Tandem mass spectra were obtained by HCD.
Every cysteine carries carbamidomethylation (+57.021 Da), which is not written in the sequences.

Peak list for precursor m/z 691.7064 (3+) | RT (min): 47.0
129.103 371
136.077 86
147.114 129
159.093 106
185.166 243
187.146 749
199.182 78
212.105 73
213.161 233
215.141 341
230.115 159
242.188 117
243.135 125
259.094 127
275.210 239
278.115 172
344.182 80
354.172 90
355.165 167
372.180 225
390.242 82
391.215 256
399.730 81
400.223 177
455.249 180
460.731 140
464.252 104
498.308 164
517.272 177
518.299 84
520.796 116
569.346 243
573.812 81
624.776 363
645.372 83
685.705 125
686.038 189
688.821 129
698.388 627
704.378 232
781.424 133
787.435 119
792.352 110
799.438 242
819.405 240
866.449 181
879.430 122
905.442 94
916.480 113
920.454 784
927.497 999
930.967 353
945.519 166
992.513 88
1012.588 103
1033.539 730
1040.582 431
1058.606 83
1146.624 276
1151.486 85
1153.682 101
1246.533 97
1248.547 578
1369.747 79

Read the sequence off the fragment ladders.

The uncharged mass of the precursor at m/z 691.7064 (3+) is 2072.097 Da.

From the C-terminus, the y series, with water plus one proton (19.018) as its origin:
y1 147.114: +128.096 = K
y2 275.210: +128.096 = K
y3 390.242: +115.032 = D
y4 518.299: +128.057 = Q
y5 704.378: +186.079 = W
y6 819.405: +115.027 = D
y7 920.454: +101.049 = T
y8 1033.539: +113.085 = L/I
y9 1146.624: +113.085 = L/I
From the final y ion to the full peptide (MH+): 926.48 = an open gap

b series, N-terminal residue first, counted from a proton (1.007):
b? 498.308: +497.301 = an open gap
b? 569.346: +71.038 = A
b? 698.388: +129.042 = E
b? 799.438: +101.050 = T
b? 927.497: +128.059 = Q
b? 1040.582: +113.085 = L/I
b? 1369.747: +329.165 = an open gap

Reading, N- to C-terminus: <gap 497.301>AETQLLTDWQDKK (unresolved stretches are given as masses). L is written for L/I.

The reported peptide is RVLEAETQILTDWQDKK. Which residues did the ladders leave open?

RVLE accounts for the 497.301 gap (calc. 497.296).
Peptide mass: 2072.090 Da (calculated).

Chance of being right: 99%
Peak identities: 147.114 y1 +K, 275.210 y2 +K, 390.242 y3 +D, 518.299 y4 +Q, 704.378 y5 +W, 819.405 y6 +D, 920.454 y7 +T, 460.731 y7(2+), 1033.539 y8 +L, 517.272 y8(2+), 1146.624 y9 +I, 573.812 y9(2+), 498.308 b4, 569.346 b5 +A, 698.388 b6 +E, 799.438 b7 +T, 400.223 b7(2+), 927.497 b8 +Q, 464.252 b8(2+), 1040.582 b9 +I, 520.796 b9(2+), 1369.747 b12 +LTD, 129.103 y1-H2O, 344.182 y5-NH3(2+), 781.424 b7-H2O, 391.215 b7-H2O(2+), 455.249 b8-H2O(2+), 1012.588 a9, 685.705 p-H2O(3+), 686.038 p-NH3(3+), 185.166 int. VL-CO, 187.146 int. LT-CO, 212.105 int. TQ-H2O, 213.161 int. VL, 215.141 int. LT, 230.115 int. TQ, 243.135 int. LE, 159.093 imm. W